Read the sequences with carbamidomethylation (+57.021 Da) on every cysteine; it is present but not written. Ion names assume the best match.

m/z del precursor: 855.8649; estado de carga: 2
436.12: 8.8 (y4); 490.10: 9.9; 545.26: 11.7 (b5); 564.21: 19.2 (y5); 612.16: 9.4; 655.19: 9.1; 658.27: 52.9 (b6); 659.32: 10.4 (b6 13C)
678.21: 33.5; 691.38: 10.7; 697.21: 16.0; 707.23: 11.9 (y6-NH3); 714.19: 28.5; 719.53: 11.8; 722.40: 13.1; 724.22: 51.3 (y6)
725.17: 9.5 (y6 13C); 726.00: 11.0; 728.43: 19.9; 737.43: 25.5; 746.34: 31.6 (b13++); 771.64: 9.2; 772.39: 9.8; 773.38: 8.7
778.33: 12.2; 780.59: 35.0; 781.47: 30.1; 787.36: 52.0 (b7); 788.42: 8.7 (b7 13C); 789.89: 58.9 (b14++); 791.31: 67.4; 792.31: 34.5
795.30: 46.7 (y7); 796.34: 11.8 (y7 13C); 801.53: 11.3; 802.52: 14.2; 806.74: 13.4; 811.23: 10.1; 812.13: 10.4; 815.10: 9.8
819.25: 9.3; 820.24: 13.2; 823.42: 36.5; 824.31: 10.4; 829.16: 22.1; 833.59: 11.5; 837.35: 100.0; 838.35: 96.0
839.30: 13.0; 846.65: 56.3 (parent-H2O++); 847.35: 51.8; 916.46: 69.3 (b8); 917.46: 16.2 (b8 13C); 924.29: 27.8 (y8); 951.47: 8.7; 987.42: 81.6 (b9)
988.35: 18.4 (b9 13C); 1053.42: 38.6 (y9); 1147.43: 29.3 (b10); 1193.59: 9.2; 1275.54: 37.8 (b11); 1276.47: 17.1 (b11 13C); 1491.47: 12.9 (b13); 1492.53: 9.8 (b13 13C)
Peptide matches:
#1 KQNSSIEEACQSESN (near certain)
Modified residues: only the fixed ones | Molecular formula: C65H107N21O31S | Monoisotopic mass: 1709.7163 Da | Share of listed intensity explained: 48% | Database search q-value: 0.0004 | Observed mass: 1709.715 Da | Cleavage: one end was not made by the enzyme | Order not shown by the fragments: K1-S5, S12-E13

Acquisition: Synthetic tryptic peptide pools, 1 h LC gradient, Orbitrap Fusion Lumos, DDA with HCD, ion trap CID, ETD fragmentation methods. Recorded for this sample: run type: standard; material: synthetic tryptic peptide pool. Ions fragmented via CID. Fragments were measured at unit resolution, so match them within 0.5 m/z. Sample: chemically synthesised peptides.